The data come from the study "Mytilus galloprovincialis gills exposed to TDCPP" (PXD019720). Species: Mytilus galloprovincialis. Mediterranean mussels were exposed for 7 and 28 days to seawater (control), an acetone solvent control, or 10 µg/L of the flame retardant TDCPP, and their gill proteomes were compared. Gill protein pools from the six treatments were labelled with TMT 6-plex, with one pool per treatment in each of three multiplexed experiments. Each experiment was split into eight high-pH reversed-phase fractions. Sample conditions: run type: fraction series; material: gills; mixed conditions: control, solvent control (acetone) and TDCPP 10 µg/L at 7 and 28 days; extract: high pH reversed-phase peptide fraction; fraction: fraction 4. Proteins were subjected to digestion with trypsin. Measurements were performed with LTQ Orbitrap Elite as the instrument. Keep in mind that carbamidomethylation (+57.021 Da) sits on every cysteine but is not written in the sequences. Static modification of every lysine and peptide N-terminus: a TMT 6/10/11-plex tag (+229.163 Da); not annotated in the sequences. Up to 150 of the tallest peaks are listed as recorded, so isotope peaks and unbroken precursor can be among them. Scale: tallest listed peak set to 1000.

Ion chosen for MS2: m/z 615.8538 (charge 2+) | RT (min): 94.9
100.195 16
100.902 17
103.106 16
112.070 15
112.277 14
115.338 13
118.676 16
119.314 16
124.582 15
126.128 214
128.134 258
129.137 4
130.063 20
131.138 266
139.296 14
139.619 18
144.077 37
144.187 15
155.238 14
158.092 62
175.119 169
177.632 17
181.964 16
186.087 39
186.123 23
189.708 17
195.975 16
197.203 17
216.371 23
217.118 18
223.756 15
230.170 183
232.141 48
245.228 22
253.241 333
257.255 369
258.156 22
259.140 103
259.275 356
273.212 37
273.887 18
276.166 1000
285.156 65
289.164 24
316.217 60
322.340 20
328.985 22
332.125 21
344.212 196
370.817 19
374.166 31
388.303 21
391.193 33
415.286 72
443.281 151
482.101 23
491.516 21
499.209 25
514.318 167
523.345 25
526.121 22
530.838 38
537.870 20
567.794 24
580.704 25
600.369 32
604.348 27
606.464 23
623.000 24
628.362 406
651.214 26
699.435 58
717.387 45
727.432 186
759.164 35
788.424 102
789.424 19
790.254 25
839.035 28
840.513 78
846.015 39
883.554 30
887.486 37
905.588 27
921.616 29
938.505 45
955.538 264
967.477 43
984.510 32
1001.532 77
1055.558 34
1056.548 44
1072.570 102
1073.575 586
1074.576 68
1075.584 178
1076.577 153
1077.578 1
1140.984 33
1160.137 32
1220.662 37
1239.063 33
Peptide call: NVANVLDTR, 99%
Mods: only the fixed ones | Elemental formula: C49[13C]4H92N15[15N]O17 | Explained intensity: 54% | Bond coverage: 8 of 8 | Taxon: Mytilus galloprovincialis | Observed mass: 1229.693 Da
Marked peaks: 175.119 y_1, 276.166 y_2, 391.193 y_3, 717.387 y_6, 788.424 y_7, 887.486 y_8, 344.212 b_1, 443.281 b_2, 514.318 b_3, 628.362 b_4, 727.432 b_5, 840.513 b_6, 955.538 b_7, 158.092 y_1-NH3, 258.156 y_2-H2O, 259.140 y_2-NH3, 374.166 y_3-NH3, 938.505 b_7-NH3, 316.217 a_1, 415.286 a_2, 600.369 a_4, 699.435 a_5, 186.087 int. AN, 285.156 int. VAN, 230.170 tag ion, 126.128 tag reporter, 128.134 tag reporter, 129.137 tag reporter, 131.138 tag reporter, 789.424 y_7+i